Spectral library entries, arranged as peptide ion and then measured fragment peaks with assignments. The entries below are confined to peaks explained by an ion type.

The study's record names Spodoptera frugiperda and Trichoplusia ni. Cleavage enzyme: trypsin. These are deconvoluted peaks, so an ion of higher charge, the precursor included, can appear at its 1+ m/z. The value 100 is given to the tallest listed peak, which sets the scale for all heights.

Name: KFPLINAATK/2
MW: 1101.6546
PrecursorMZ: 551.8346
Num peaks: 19
120.081 18 Imm-F
129.102 100 y1-H2O
130.086 11 y1-NH3
147.113 18 y1
248.159 4 y2
276.172 6 b2
319.198 3 y3
324.228 4 int(PLI)
341.218 3 int(LIN)
390.234 4 y4
438.270 3 int(PLIN)
504.278 9 y5
509.307 5 int(PLINA)
580.346 3 int(PLINAA)
617.361 12 y6
730.446 7 y7
809.490 2 y8-H2O
827.498 42 y8
974.565 4 y9
Certainty: 0.99

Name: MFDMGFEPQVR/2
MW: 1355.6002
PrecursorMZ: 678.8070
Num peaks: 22
120.081 11 Imm-F
175.119 13 y1
226.119 2 int(PQ)
251.122 64 a2
263.103 6 int(FD)
279.116 11 b2
304.096 5 int(DMG)
325.188 2 int(PQV)
336.139 2 int(MGF)
394.144 45 b3
451.169 2 int(FDMG)
482.272 12 y4-NH3
499.300 53 y4
610.330 2 y5-H2O
611.318 2 y5-NH3
628.344 22 y5
775.410 30 y6
815.409 1 y7-NH3
832.433 100 y7
963.474 55 y8
1078.502 100 y9
1225.569 21 y10
Certainty: 0.99

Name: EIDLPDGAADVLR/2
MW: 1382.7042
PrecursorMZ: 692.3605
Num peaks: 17
175.119 3 y1
213.087 2 int(PD)
215.139 12 a2
225.123 8 b2-H2O
243.135 3 b2
270.109 2 int(PDG)
340.150 22 b3-H2O
358.161 14 b3
387.273 5 y3
573.336 2 y5
644.371 3 y6
701.396 19 y7
816.422 9 y8
896.452 2 y9-NH3
913.475 100 y9
1026.548 4 y10
1141.588 14 y11
Certainty: 0.99